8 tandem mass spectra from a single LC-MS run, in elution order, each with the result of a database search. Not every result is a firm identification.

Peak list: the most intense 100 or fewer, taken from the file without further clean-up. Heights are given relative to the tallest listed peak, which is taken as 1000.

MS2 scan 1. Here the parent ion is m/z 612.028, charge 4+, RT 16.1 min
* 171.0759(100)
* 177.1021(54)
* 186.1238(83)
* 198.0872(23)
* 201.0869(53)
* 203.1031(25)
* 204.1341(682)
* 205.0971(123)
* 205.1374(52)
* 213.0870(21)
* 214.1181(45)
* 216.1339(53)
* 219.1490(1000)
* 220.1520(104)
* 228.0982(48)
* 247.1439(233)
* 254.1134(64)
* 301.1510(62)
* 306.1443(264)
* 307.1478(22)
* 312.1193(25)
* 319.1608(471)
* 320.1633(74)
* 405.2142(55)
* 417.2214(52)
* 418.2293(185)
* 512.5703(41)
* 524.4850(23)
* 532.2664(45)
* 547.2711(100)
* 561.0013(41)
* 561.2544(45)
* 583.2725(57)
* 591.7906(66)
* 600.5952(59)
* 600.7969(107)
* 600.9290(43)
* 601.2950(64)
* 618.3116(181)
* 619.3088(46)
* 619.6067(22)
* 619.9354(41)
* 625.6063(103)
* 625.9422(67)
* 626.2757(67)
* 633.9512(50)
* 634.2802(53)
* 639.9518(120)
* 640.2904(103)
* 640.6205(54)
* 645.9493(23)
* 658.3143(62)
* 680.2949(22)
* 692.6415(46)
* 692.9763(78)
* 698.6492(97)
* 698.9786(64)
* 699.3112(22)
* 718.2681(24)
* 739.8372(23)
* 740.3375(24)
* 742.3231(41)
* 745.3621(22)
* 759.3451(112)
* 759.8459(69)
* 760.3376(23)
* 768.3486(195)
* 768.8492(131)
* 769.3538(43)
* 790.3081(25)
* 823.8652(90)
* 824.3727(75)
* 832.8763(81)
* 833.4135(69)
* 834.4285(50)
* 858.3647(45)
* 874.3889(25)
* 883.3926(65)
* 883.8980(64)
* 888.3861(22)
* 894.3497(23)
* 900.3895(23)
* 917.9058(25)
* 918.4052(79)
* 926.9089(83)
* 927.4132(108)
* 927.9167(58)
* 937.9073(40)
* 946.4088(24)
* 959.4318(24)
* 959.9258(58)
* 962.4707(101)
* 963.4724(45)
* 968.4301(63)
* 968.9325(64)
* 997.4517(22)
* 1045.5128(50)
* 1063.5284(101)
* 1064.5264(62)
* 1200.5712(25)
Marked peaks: y2 204.1341 | y3 319.1608 | y4 418.2293 | y5 547.2711 | y6 618.3116 | y8 2+ 417.2214 | y9 962.4707 | y10 1063.5284 | y10 2+ 532.2664 | y11 1200.5712 | y11 2+ 600.7969 | y12 2+ 658.3143 | y13 2+ 739.8372 | y14 2+ 768.3486 | y14 3+ 512.5703 | y15 2+ 832.8763 | y16 2+ 883.3926 | y17 2+ 926.9089 | b2 247.1439 | b6 680.2949 | b13 2+ 742.3231 | y2-H2O 186.1238 | y3-H2O 301.1510 | y10-H2O 1045.5128 | y11-H2O 2+ 591.7906 | y14-H2O 2+ 759.3451 | y15-H2O 2+ 823.8652 | y16-H2O 2+ 874.3889 | y17-H2O 2+ 917.9058 | y17-NH3 2+ 918.4052 | y18-H2O 2+ 968.4301 | a2 219.1490 | int FG-CO 177.1021 | int AE 201.0869 | int FG 205.0971 | int SK 216.1339 | y2 isotope 205.1374 | a2 isotope 220.1520 | y3 isotope 320.1633 | y11 2+ isotope 601.2950 | y13 2+ isotope 740.3375 | y14-H2O 2+ isotope 759.8459 | y14 2+ isotope 768.8492 | y14 2+ 2nd isotope 769.3538 | y15-H2O 2+ isotope 824.3727 | y16 2+ isotope 883.8980 | y17 2+ isotope 927.4132 | y17 2+ 2nd isotope 927.9167 | y9 isotope 963.4724 | y18-H2O 2+ isotope 968.9325 | y10 isotope 1064.5264
Match: VFGM[Carbamidomethyl]TSTEGYDHTESKAEVDGK
Posterior probability: 0.45
Alternatives: [Carbamidomethyl]-VFGMTSTEGYDHTESKAEVDGK (0.15)
Localization is not certain.

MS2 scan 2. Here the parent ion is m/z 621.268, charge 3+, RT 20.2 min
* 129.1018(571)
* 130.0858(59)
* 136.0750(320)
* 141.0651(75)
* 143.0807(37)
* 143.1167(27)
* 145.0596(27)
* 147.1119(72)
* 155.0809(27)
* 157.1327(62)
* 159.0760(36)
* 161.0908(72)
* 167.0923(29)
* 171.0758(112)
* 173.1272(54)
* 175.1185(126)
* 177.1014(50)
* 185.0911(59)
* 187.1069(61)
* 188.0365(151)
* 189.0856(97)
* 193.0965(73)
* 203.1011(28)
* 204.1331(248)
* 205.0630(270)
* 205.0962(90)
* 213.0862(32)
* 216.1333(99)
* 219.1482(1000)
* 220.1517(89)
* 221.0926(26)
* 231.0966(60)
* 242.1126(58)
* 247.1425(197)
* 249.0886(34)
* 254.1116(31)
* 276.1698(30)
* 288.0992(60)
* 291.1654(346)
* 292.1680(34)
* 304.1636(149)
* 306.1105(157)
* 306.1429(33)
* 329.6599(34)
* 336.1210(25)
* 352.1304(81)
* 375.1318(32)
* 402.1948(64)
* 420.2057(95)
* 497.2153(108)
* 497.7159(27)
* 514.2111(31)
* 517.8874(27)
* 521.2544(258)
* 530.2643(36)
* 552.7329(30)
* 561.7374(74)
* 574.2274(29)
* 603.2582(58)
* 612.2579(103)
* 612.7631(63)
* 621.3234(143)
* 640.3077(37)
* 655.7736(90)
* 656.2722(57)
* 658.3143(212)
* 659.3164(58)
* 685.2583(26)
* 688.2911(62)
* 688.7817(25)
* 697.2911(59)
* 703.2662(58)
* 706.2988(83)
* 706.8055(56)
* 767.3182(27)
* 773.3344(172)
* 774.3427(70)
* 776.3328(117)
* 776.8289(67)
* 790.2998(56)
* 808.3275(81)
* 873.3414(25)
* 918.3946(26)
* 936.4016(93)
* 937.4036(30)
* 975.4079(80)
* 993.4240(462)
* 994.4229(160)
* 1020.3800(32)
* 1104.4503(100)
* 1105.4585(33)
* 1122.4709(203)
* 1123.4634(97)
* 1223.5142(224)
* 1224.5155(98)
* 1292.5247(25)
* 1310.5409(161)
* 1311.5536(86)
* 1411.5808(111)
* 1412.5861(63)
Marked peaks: y1 147.1119 | y3 420.2057 | y4 521.2544 | y5 658.3143 | y5 2+ 329.6599 | y6 773.3344 | y7 936.4016 | y8 993.4240 | y8 2+ 497.2153 | y9 1122.4709 | y9 2+ 561.7374 | y10 1223.5142 | y10 2+ 612.2579 | y11 1310.5409 | y11 2+ 655.7736 | y12 1411.5808 | y12 2+ 706.2988 | y14 2+ 808.3275 | b2 247.1425 | b3 304.1636 | y1-H2O 129.1018 | y1-NH3 130.0858 | y2-H2O 216.1333 | y3-H2O 402.1948 | y5-H2O 640.3077 | y7-H2O 918.3946 | y8-H2O 975.4079 | y9-H2O 1104.4503 | y9-H2O 2+ 552.7329 | y10-H2O 2+ 603.2582 | y11-H2O 1292.5247 | y12-H2O 2+ 697.2911 | y14-CH4SO 2+ 776.3328 | y15-NH3 2+ 873.3414 | a2 219.1482 | a3 276.1698 | int TS-CO 161.0908 | int TS-H2O 171.0758 | int FG-CO 177.1014 | int TS 189.0856 | int GY-CO 193.0965 | int TE-CO 203.1011 | int GM[Oxidation] 205.0630 | int FG 205.0962 | int TE-H2O 213.0862 | int GY 221.0926 | int TE 231.0966 | int M[Oxidation]T 249.0886 | int GM[Oxidation]T-H2O 288.0992 | int GM[Oxidation]T 306.1105 | int M[Oxidation]TS 336.1210 | int FGM[Oxidation] 352.1304 | Imm-Y 136.0750 | a2 isotope 220.1517 | y8 2+ isotope 497.7159 | y10 2+ isotope 612.7631 | y11 2+ isotope 656.2722 | y5 isotope 659.3164 | y12 2+ isotope 706.8055 | y6 isotope 774.3427 | y14-CH4SO 2+ isotope 776.8289 | y7 isotope 937.4036 | y8 isotope 994.4229 | y9-H2O isotope 1105.4585 | y10 isotope 1224.5155 | y11 isotope 1311.5536 | y12 isotope 1412.5861
Match: VFGM[Oxidation]TSTEGYDHTE[Carbamidomethyl]SK
Posterior probability: 0.55
Alternatives: VFGM[Oxidation]TSTEGYDHTESK[Carbamidomethyl] (0.10)
Localization is not certain.

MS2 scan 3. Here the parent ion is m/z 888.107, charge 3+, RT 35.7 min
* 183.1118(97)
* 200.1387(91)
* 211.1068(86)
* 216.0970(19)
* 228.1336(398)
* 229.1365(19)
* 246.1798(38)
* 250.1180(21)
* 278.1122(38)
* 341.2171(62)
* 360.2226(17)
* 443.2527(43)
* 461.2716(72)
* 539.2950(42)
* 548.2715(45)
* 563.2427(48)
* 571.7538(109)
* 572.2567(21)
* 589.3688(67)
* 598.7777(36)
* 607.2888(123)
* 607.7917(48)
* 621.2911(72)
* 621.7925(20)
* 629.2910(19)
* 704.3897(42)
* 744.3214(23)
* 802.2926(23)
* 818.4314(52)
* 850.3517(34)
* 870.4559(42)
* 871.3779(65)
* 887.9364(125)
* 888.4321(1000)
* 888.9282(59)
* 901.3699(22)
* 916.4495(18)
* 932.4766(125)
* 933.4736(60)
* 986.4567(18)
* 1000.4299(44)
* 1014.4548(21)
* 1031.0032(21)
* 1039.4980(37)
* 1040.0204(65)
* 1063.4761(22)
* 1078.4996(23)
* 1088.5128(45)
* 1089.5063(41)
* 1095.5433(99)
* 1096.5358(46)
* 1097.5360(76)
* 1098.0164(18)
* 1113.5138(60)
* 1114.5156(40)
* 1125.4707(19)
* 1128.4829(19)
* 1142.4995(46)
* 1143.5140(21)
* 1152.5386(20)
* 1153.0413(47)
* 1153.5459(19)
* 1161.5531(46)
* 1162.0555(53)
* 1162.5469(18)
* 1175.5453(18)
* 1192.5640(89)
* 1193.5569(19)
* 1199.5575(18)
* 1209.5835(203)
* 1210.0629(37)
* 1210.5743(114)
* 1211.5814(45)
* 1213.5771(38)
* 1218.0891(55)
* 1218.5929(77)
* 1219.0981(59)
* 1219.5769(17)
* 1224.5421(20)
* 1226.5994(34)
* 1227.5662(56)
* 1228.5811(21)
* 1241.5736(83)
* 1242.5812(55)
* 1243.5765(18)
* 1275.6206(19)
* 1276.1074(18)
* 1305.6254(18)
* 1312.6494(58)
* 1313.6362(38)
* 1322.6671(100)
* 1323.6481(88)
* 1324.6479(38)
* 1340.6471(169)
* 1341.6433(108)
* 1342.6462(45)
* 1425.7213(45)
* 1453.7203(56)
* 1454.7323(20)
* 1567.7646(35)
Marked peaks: y2 246.1798 | y3 360.2226 | y4 461.2716 | y5 589.3688 | y6 704.3897 | y7 818.4314 | y8 932.4766 | y9 1095.5433 | y9 2+ 548.2715 | y10 1209.5835 | y11 1322.6671 | y17 2+ 1039.4980 | y19 2+ 1161.5531 | y20 2+ 1218.0891 | b2 228.1336 | b3 341.2171 | b9 1142.4995 | b9 2+ 571.7538 | b10 1241.5736 | b10 2+ 621.2911 | b11 1340.6471 | b12 1453.7203 | b13 1567.7646 | y4-H2O 443.2527 | y9-NH3 1078.4996 | y10-NH3 1192.5640 | y11-NH3 1305.6254 | y17-NH3 2+ 1031.0032 | y18-NH3 2+ 1088.5128 | y19-H2O 2+ 1152.5386 | y19-NH3 2+ 1153.0413 | b2-NH3 211.1068 | b9-NH3 1125.4707 | b9-NH3 2+ 563.2427 | b10-NH3 1224.5421 | a2 200.1387 | a9 1114.5156 | a10 1213.5771 | a11 1312.6494 | a12 1425.7213 | int TN 216.0970 | int NY-CO 250.1180 | int NY 278.1122 | b2 isotope 229.1365 | b9 2+ isotope 572.2567 | b10 2+ isotope 621.7925 | y8 isotope 933.4736 | y19-NH3 2+ isotope 1153.5459 | y19 2+ isotope 1162.0555 | y10-NH3 isotope 1193.5569 | y20 2+ isotope 1218.5929 | y20 2+ 2nd isotope 1219.0981 | b10 isotope 1242.5812 | b10 2nd isotope 1243.5765 | b11 isotope 1341.6433 | b11 2nd isotope 1342.6462 | b12 isotope 1454.7323
Match: LNLEDNDRD[Carbamidomethyl]VVINYNNDKTNVK
Posterior probability: 0.35
Alternatives: LNLEDND[Carbamidomethyl]RDVVINYNNDKTNVK (0.30); LNLED[Carbamidomethyl]NDRDVVINYNNDKTNVK (0.05)
Localization is not certain.

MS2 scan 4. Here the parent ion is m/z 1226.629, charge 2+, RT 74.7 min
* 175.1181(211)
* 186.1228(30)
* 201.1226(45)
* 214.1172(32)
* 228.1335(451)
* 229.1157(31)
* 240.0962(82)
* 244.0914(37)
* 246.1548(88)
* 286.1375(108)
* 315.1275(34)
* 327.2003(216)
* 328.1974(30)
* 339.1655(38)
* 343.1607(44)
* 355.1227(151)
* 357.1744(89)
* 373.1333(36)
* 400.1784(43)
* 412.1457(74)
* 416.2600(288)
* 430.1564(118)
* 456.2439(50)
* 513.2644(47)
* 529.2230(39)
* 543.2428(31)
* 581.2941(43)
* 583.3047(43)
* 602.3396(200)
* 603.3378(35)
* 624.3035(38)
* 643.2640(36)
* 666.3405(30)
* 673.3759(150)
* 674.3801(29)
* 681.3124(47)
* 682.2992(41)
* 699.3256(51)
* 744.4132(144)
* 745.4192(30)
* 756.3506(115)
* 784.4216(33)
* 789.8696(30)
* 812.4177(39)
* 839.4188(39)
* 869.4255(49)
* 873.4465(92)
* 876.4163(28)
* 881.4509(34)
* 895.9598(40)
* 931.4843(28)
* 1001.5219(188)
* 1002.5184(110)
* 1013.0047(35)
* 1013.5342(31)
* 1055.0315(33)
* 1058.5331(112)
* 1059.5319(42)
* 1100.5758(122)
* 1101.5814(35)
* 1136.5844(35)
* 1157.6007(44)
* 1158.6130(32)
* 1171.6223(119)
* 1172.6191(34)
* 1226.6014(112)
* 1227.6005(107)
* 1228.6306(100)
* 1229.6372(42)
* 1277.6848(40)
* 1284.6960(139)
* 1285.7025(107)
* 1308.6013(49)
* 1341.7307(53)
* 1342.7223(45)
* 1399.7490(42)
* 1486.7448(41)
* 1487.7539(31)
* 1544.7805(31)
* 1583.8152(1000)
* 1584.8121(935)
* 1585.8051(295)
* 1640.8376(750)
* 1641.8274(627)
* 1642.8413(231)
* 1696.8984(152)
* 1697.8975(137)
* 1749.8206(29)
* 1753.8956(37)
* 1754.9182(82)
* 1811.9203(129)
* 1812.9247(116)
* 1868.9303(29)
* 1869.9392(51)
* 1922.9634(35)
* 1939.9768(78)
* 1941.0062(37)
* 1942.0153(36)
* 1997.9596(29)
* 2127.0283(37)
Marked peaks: y1 175.1181 | y2 246.1548 | y4 416.2600 | y5 602.3396 | y6 673.3759 | y7 744.4132 | y8 873.4465 | y9 1001.5219 | y10 1100.5758 | y11 1171.6223 | y12 1284.6960 | y14 1486.7448 | y15 1583.8152 | y16 1696.8984 | y17 1811.9203 | y18 1939.9768 | b2 228.1335 | b3 327.2003 | b4 513.2644 | b6 756.3506 | b7 869.4255 | y18-NH3 1922.9634 | b5-NH3 624.3035 | int NV-CO 186.1228 | int DL-CO 201.1226 | int NV 214.1172 | int DL 229.1157 | int QD 244.0914 | int VE[Carbamidomethyl] 286.1375 | int E[Carbamidomethyl]Q 315.1275 | int QDL 357.1744 | int NVE[Carbamidomethyl] 400.1784 | int E[Carbamidomethyl]QD-H2O 412.1457 | int E[Carbamidomethyl]QD 430.1564 | int VE[Carbamidomethyl]QD 529.2230 | int E[Carbamidomethyl]QDL 543.2428 | int PSDLAV 583.3047 | y5 isotope 603.3378 | y6 isotope 674.3801 | y7 isotope 745.4192 | y9 isotope 1002.5184 | y10 isotope 1101.5814 | y11 isotope 1172.6191 | y12 isotope 1285.7025 | y14 isotope 1487.7539 | y15 isotope 1584.8121 | y15 2nd isotope 1585.8051 | y16 isotope 1697.8975 | y17 isotope 1812.9247
Match: INVE[Carbamidomethyl]QDLPSDLAVQEAAWGLAR
Posterior probability: 0.75
Alternatives: -

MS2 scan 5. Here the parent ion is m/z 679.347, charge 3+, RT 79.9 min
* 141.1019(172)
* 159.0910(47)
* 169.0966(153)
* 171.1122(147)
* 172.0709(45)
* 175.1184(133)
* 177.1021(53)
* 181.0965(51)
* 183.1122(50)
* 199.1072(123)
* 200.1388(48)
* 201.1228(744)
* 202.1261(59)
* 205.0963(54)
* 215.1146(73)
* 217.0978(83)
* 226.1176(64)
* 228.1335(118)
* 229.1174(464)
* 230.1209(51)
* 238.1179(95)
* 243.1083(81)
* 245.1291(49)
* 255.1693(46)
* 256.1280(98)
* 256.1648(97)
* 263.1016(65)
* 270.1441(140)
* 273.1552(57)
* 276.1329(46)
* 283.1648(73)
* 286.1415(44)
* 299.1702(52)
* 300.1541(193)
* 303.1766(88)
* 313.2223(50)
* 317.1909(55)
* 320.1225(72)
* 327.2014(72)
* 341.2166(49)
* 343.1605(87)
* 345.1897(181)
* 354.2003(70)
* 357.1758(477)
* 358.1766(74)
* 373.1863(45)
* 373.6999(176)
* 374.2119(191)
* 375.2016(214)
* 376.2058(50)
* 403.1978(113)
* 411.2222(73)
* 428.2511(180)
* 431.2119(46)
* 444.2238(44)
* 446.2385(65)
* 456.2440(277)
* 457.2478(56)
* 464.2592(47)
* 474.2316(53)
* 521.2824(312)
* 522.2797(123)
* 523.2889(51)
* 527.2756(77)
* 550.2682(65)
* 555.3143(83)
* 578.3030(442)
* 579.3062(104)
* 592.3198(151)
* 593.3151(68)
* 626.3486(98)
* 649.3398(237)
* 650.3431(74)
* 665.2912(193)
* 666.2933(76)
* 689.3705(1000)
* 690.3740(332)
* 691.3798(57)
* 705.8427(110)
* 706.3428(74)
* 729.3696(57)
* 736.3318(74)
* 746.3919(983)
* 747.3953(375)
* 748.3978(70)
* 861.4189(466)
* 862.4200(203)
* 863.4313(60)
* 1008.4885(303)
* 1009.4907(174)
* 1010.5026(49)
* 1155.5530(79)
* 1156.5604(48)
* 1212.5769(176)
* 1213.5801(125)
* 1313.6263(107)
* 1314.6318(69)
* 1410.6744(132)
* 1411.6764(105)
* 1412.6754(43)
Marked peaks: none
Match: no confident match

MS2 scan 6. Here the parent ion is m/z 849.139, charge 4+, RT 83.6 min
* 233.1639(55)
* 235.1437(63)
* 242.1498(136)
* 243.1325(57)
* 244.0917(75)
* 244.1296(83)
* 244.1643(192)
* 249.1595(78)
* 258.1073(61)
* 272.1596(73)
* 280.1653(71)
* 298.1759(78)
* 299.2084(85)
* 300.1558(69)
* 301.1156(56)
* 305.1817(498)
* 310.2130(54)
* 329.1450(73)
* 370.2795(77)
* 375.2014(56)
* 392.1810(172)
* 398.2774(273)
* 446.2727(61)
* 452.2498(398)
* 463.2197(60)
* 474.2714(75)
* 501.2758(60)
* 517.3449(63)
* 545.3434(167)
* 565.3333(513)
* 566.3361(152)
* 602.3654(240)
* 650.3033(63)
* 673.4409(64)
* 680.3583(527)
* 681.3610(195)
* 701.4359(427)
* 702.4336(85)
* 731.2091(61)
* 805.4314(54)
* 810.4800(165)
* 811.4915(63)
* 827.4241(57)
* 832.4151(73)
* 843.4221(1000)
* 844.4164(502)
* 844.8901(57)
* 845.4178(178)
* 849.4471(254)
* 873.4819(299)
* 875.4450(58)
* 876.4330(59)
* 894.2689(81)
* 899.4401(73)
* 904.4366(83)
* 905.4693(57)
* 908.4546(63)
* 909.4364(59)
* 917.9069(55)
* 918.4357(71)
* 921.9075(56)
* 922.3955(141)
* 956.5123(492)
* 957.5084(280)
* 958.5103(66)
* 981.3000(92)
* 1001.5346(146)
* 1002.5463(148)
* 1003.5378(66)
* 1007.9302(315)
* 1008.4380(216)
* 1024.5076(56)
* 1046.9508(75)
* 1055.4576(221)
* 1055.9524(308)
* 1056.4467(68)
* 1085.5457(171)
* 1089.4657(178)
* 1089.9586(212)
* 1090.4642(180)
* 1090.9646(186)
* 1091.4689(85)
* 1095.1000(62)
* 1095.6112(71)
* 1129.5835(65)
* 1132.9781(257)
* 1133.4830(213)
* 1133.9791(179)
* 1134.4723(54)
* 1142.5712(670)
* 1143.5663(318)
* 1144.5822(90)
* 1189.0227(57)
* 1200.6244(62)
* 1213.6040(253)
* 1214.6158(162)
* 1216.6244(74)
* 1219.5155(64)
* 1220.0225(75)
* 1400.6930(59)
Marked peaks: y3 305.1817 | y4 452.2498 | y5 565.3333 | y6 680.3583 | y7 843.4221 | y8 956.5123 | y9 1085.5457 | y10 1142.5712 | y11 1213.6040 | y18 2+ 1007.9302 | y19 2+ 1089.4657 | y20 2+ 1132.9781 | b3 299.2084 | b4 398.2774 | b5 545.3434 | b6 602.3654 | b7 701.4359 | b9 873.4819 | b10 1001.5346 | b10 2+ 501.2758 | b11 1129.5835 | b12 1216.6244 | b17 2+ 917.9069 | b19 2+ 1055.4576 | b23 2+ 1219.5155 | b19-NH3 2+ 1046.9508 | a4 370.2795 | a7 673.4409 | precursor-NH3 4+ 844.8901 | int EL 243.1325 | int DQ 244.0917 | int DAA 258.1073 | int GEL 300.1558 | int GDQ 301.1156 | int GVGD 329.1450 | int AVFG 375.2014 | int LYD 392.1810 | int GELY 463.2197 | y5 isotope 566.3361 | y6 isotope 681.3610 | b7 isotope 702.4336 | y8 isotope 957.5084 | y8 2nd isotope 958.5103 | b10 isotope 1002.5463 | y18 2+ isotope 1008.4380 | b19 2+ isotope 1055.9524 | b19 2+ 2nd isotope 1056.4467 | y19 2+ isotope 1089.9586 | y19 2+ 2nd isotope 1090.4642 | y19 2+ 3rd isotope 1090.9646 | y20 2+ isotope 1133.4830 | y20 2+ 2nd isotope 1133.9791 | y20 2+ 3rd isotope 1134.4723 | y10 isotope 1143.5663 | y11 isotope 1214.6158 | b23 2+ isotope 1220.0225
Match: KVAVFGVGDQQSYGDNFC[Carbamidomethyl]DAAGELYDLFSAK plus a sodium ion in place of a proton (+21.982 Da), site not determined
Posterior probability: 0.90
Alternatives: -

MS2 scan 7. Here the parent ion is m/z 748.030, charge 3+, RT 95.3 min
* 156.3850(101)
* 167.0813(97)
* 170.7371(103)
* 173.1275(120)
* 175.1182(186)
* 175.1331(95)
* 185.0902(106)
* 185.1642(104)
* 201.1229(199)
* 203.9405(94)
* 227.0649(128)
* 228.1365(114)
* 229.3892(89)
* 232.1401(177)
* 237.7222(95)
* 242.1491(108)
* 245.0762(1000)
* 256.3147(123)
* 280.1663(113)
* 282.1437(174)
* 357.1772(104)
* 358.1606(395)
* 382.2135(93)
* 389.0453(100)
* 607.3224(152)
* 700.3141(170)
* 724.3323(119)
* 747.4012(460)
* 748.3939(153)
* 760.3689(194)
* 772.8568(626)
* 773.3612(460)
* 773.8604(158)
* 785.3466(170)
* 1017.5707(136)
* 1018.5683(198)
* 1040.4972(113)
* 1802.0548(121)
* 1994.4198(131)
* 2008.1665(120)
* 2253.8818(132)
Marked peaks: y7 785.3466 | y13 2+ 724.3323 | y14 2+ 772.8568 | b2 245.0762 | b3 358.1606 | b2-H2O 227.0649 | int GAI 242.1491 | y14 2+ isotope 773.3612 | y14 2+ 2nd isotope 773.8604
Match: EDLVGAIPPVGFFDPLGFADK + a calcium ion in place of two protons (+37.947 Da) (site open)
Posterior probability: 0.40
Alternatives: -

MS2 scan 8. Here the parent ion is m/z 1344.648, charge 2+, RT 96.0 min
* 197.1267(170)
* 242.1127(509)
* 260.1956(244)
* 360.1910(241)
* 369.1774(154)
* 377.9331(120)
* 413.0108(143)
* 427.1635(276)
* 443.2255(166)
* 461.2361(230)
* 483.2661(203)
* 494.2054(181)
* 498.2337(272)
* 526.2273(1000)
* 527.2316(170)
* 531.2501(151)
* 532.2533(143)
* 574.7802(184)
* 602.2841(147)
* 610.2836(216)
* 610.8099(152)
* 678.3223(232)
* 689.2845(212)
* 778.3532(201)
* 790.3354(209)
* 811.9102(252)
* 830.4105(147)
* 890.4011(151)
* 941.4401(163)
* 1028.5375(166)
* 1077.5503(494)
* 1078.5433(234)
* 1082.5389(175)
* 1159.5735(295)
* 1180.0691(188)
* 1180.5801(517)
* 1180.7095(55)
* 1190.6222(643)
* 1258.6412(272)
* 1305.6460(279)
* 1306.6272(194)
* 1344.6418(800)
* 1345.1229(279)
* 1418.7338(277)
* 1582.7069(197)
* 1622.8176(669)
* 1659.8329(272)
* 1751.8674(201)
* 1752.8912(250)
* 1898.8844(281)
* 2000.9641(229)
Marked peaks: y2 260.1956 | y6 678.3223 | y10 1077.5503 | y11 1190.6222 | y12 1305.6460 | y13 1418.7338 | y15 1622.8176 | y15 2+ 811.9102 | y16 1751.8674 | y21 2+ 1180.0691 | b4 427.1635 | b5 526.2273 | b6 689.2845 | b7 790.3354 | y17-NH3 2+ 941.4401 | b16-NH3 2+ 890.4011 | a5 498.2337 | precursor 2+ 1344.6418 | int VP 197.1267 | int PVY 360.1910 | int PVYT 461.2361 | b5 isotope 527.2316 | y21 2+ isotope 1180.5801
Match: C[Pyro-carbamidomethyl]SVPVYTFEGFLDLGKDVSDTDLK
Posterior probability: 0.70
Alternatives: -

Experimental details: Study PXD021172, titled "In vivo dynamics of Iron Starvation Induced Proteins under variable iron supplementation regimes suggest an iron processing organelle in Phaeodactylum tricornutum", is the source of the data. Sample origin: Phaeodactylum tricornutum. Conditions of this sample: material: cells. Peptides were generated by digestion with trypsin. Which instrument? Q Exactive Plus.